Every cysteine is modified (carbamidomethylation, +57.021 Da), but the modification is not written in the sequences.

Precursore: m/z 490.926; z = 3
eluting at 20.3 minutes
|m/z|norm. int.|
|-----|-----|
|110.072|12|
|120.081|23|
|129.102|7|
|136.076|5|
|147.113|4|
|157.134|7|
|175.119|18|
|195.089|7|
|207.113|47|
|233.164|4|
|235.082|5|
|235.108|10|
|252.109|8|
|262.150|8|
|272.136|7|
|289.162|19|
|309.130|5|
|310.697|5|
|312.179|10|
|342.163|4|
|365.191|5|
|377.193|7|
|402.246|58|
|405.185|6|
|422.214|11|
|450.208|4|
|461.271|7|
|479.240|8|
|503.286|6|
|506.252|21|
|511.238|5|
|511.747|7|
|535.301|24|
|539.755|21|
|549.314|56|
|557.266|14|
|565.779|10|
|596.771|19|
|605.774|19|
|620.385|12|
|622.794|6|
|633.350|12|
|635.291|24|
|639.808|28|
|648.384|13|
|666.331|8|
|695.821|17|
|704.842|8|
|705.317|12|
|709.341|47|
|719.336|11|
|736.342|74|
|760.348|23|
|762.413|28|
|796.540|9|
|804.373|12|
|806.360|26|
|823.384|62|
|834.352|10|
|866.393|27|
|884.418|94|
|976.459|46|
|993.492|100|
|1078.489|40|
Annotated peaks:
* 175.119 = y1 +R
* 289.162 = y2 +N
* 402.246 = y3 +I
* 549.314 = y4 +F
* 709.341 = y5 +C
* 823.384 = y6 +N
* 993.492 = y8 +GI
* 565.779 = y9(2+) +H
* 622.794 = y10(2+) +N
* 535.301 = b5
* 648.384 = b6 +I
* 272.136 = y2-17
* 806.360 = y6-17
* 976.459 = y8-17
* 557.266 = y9-17(2+)
* 620.385 = a6
* 195.089 = int HG
* 252.109 = int NH
* 309.130 = int NHG
* 365.191 = int INH
* 422.214 = int INHG
* 110.072 = immonium H
* 120.081 = immonium F
Match: IINHGINCFINR
Match confidence: secure
Calculated monoisotopic mass: 1469.7562 Da
Explained intensity: 46%
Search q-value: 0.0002
Protein match: CCT-beta (PPAR00522_LOCUS9450, A0A7S0UYV1)
Position in protein: 282-293
Observed mass: 1469.756 Da
Residues the ladder does not order: none

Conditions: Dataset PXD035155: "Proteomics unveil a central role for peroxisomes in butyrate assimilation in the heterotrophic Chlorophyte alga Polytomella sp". This one is from Polytomella sp. SAG 198.80. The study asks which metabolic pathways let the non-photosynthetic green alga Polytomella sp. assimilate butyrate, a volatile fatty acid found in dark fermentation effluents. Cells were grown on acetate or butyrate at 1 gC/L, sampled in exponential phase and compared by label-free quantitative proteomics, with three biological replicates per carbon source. The sample: strain: SAG 198.80; material: cells; medium: HBP medium with butyrate (1 gC/L); time: exponential growth phase. Proteolytic enzyme: trypsin. The instrument in this experiment was Q Exactive HF.